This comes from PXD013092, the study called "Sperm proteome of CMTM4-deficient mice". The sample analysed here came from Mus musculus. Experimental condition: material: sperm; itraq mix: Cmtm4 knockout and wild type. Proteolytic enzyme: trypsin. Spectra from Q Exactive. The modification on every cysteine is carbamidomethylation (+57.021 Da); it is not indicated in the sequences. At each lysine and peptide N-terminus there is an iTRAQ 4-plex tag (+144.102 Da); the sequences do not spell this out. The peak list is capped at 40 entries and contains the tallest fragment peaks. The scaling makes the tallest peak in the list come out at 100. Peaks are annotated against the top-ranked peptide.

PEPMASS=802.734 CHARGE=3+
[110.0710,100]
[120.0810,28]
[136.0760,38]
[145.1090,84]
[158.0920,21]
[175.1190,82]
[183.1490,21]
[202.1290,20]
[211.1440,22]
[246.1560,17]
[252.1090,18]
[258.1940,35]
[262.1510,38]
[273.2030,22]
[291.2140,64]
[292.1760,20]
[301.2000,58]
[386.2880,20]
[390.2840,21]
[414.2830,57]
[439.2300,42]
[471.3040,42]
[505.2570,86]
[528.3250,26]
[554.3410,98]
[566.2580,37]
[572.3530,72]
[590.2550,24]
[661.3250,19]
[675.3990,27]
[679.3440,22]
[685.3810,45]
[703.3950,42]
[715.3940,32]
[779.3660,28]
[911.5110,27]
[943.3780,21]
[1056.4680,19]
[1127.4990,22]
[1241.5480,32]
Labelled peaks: y1 = 175.1190; y3 = 439.2300; y7 = 943.3780; y8 = 1056.4680; y9 = 1127.4990; y10 = 1241.5480; b1 = 246.1560; b3 = 505.2570; b5 = 715.3940; y1-NH3 = 158.0920; b7-H2O = 911.5110; Imm-H = 110.0710; Imm-Y = 136.0760; whole tag = 145.1090
Suggested sequence: TMQPLLTVHNALMEEDTYR
Conf.: very strong, 99%
Runners-up: none found
Elemental formula: C101[13C]3H168N27[15N]O33S2; Calculated mass: 2405.1841 Da; Cleavages seen: 9 of 18; Order not shown by the fragments: M2-Q3, P4-L5, L6-H9, M13-D16, T17-Y18